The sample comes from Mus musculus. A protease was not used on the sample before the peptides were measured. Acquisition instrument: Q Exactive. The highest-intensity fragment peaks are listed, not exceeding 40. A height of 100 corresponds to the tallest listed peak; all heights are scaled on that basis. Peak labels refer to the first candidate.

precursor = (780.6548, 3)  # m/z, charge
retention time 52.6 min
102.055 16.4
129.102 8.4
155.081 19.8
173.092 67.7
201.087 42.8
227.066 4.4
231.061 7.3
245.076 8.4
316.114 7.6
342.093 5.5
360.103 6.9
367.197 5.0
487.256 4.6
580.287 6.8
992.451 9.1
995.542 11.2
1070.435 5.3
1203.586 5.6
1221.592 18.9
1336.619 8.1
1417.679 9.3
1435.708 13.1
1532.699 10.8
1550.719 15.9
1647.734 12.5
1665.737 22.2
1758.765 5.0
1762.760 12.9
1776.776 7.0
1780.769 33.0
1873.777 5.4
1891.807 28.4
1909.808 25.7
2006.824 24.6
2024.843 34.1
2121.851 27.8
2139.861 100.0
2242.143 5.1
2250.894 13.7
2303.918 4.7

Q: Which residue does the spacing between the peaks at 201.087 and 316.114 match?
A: The residue mass of aspartate (D) is 115.027, which matches the gap of 115.027.

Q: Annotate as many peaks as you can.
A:
- 992.451: y8
- 1221.592: y10 +TK
- 1336.619: y11 +D
- 1550.719: y13 +DV
- 1665.737: y14 +D
- 1780.769: y15 +D
- 1909.808: y16 +E
- 2024.843: y17 +D
- 2139.861: y18 +D
- 1070.435: y18 2+
- 201.087: b2 +AE
- 316.114: b3 +D
- 231.061: y2-H2O
- 360.103: y3-H2O
- 1203.586: y10-H2O
- 1417.679: y12-H2O
- 1532.699: y13-H2O
- 1647.734: y14-H2O
- 1762.760: y15-H2O
- 1891.807: y16-H2O
- 2006.824: y17-H2O
- 2121.851: y18-H2O
- 2250.894: y19-H2O
- 173.092: a2
- 227.066: internal ED-H2O
- 245.076: internal ED
- 102.055: imm E

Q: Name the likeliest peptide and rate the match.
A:
1) AEDDEDDDVDTKKQKTEEDD [99%]

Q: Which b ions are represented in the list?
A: b2 and b3.

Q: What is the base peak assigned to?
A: m/z 2139.861 is y18: the last 18 residues (DDEDDDVDTKKQKTEEDD), charge 1+.